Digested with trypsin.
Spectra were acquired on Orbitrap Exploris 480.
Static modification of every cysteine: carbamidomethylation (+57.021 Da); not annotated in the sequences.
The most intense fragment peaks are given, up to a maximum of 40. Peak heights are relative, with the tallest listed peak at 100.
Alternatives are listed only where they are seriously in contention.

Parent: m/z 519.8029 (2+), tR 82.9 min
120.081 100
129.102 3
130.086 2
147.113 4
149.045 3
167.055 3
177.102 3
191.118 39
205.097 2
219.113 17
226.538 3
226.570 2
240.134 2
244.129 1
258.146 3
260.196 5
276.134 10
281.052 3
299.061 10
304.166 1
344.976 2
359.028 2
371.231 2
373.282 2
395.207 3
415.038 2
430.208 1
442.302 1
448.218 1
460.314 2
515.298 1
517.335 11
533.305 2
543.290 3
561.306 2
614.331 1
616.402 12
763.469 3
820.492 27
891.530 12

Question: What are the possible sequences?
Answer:
- FAGFVGSLLK (99%)

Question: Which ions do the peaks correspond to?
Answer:
147.113 → y_1
260.196 → y_2
373.282 → y_3
460.314 → y_4
517.335 → y_5
616.402 → y_6
763.469 → y_7
820.492 → y_8
891.530 → y_9
219.113 → b_2
276.134 → b_3
129.102 → y_1-H2O
130.086 → y_1-NH3
442.302 → y_4-H2O
191.118 → a_2
177.102 → internal GF-CO
205.097 → internal GF
240.134 → internal GSL-H2O
244.129 → internal VGS
258.146 → internal GSL
304.166 → internal GFV
371.231 → internal GSLL
120.081 → immonium F

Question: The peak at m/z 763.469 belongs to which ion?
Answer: That peak, m/z 763.469, is y_7: the last 7 residues (FVGSLLK), charge 1+.